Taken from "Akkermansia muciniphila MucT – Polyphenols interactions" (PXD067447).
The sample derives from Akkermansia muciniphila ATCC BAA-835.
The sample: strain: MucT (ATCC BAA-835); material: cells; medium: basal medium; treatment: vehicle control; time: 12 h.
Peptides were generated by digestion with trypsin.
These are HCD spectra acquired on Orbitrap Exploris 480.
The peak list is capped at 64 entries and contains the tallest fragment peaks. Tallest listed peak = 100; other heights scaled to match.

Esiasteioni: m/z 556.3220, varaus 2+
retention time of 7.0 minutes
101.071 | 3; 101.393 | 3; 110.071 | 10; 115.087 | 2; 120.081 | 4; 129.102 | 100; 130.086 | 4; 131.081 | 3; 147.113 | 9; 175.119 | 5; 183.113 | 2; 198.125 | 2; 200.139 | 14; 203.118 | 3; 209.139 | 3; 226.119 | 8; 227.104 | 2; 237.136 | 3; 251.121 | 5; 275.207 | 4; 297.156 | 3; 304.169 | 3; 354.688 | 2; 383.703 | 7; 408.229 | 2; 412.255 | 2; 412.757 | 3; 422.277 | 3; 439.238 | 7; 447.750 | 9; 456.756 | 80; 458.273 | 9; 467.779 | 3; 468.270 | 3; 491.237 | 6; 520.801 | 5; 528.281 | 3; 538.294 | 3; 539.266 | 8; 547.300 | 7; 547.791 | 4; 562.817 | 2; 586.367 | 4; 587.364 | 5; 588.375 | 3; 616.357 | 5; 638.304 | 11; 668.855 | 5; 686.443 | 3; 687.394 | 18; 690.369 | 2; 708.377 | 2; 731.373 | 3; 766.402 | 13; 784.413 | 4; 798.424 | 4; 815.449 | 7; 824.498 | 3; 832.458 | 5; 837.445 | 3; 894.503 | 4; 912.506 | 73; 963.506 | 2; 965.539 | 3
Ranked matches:
#1 AKPQAGHFKK [near certain]
Modifications: none; Molecular formula: C51H82N16O12; Intensity explained: 71%; Protein's organism: Akkermansia muciniphila; Precursor neutral mass: 1110.629 Da; Residues whose order the peaks leave open: G6-H7
Explained peaks: 101.071 (imm(Q)) | 110.071 (imm(H)) | 120.081 (imm(F)) | 129.102 (y1-H2O) | 130.086 (y1-NH3) | 147.113 (y1) | 183.113 (b2-NH3) | 198.125 (int PQ-CO) | 200.139 (b2) | 226.119 (int PQ) | 275.207 (y2) | 297.156 (int PQA) | 408.229 (y7^2+) | 422.277 (y3) | 456.756 (y8^2+) | 491.237 (int PQAGH) | 520.801 (y9^2+) | 616.357 (y5) | 638.304 (int PQAGHF) | 687.394 (y6) | 690.369 (b7) | 798.424 (y7-NH3) | 815.449 (y7) | 837.445 (b8) | 912.506 (y8) | 965.539 (b9)